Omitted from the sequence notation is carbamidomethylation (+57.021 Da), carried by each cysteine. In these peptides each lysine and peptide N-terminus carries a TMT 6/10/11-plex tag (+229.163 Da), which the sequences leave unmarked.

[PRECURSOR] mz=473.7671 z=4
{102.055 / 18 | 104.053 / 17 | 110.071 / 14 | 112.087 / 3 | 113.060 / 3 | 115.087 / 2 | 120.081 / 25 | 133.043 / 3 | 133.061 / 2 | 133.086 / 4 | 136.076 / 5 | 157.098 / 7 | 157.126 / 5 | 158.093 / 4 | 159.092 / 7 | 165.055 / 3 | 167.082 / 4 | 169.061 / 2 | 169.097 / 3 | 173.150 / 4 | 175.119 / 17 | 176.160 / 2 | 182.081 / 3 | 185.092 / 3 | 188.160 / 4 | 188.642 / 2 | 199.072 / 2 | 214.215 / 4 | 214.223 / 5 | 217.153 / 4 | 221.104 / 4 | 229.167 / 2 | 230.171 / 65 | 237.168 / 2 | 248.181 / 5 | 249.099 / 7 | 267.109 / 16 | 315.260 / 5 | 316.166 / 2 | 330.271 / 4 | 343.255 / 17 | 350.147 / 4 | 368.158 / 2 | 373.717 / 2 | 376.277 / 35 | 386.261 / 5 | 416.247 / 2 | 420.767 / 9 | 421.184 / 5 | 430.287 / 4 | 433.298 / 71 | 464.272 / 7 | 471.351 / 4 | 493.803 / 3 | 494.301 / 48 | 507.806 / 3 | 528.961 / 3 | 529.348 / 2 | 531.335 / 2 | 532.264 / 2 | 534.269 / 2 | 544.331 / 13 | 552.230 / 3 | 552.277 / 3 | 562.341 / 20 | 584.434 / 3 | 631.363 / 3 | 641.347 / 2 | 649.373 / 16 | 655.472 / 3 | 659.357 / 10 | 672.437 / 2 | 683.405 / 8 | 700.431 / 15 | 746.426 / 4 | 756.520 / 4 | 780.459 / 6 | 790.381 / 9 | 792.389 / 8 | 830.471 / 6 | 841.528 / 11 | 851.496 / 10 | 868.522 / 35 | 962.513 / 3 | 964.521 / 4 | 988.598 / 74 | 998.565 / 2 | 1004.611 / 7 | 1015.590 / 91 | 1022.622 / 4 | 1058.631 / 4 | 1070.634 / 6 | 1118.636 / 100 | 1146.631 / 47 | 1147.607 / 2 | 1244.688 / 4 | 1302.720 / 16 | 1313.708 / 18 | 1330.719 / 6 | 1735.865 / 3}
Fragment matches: 102.055 [E immonium]; 104.053 [M immonium]; 112.087 [R-NH3 immonium]; 120.081 [F immonium]; 157.098 [int. PS-CO]; 167.082 [int. PS-H2O]; 169.097 [int. PA]; 185.092 [int. PS]; 188.642 [y_1^2]; 217.153 [y_2^2]; 230.171 [tag ion]; 315.260 [a_1]; 316.166 [int. PAF]; 343.255 [b_1]; 373.717 [y_5^2]; 376.277 [y_1]; 430.287 [b_2]; 433.298 [y_2]; 544.331 [b_3]; 562.341 [y_3]; 631.363 [y_4-H2O]; 649.373 [y_4]; 672.437 [a_4]; 683.405 [b_4-NH3]; 700.431 [b_4]; 746.426 [y_5]; 780.459 [b_5-NH3]; 851.496 [b_6-NH3]; 868.522 [b_6]; 998.565 [b_7-NH3]; 1015.590 [b_7]; 1118.636 [a_8]; 1146.631 [b_8]; 1302.720 [a_10]; 1330.719 [b_10]
Best hit: LSNRPAFMPSEGK (tentative) / ISNRPAFMPSEGK (speculative)
Observed mass: 1891.039 Da

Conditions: The biological source of the sample is Homo sapiens. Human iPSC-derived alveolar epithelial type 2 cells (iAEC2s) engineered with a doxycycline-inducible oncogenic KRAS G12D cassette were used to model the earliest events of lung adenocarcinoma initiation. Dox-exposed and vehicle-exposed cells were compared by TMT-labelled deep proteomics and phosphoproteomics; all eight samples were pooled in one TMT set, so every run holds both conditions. Proteins were subjected to digestion with trypsin. The mass spectrometer used for acquisition was Q Exactive HF-X. Multiply charged fragments may be listed at their singly charged m/z, since the data were charge-deconvoluted.